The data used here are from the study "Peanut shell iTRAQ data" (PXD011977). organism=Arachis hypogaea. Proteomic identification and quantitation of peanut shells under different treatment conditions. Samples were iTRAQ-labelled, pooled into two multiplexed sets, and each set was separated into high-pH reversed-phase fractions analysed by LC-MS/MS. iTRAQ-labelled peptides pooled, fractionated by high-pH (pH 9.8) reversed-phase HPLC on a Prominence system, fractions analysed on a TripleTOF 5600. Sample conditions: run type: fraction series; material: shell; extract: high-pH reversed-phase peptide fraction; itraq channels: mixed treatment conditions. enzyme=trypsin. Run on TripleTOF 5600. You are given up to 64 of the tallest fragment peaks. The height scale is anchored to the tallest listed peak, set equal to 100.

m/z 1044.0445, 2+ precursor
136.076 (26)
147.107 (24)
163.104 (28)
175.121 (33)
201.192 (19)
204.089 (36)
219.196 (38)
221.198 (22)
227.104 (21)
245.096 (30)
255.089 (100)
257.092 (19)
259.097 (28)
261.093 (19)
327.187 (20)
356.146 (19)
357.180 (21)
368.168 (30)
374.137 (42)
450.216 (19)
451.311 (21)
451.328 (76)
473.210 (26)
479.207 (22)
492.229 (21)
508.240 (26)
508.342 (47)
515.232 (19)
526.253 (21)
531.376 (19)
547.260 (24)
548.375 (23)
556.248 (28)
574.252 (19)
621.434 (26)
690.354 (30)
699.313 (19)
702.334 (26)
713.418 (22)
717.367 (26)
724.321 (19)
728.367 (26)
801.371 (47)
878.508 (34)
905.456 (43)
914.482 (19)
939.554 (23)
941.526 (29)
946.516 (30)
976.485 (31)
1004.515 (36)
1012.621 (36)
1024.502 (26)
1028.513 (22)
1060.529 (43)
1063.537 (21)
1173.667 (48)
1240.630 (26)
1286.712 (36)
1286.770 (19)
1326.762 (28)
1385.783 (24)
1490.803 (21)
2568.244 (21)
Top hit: [+42.0106]-AMEVTQVLLNAQSIDGTVR [firm]
Chemical formula: C88H151N25O31S
Theoretical neutral mass: 2086.0729 Da
Precursor mass error: +0.8 ppm
Intensity explained: 19%
Precursor neutral mass: 2086.074 Da
Order taken from the database: A1-M2, N10-V18
Peak assignments: 801.37 is b7 | 1060.53 is y10 | 374.14 is b3 | 1286.71 is y12 | 175.12 is y1 | 245.10 is b2 | 556.25 is b5-H2O | 473.21 is b4 | 1385.78 is y13 | 914.48 is b8 | 574.25 is b5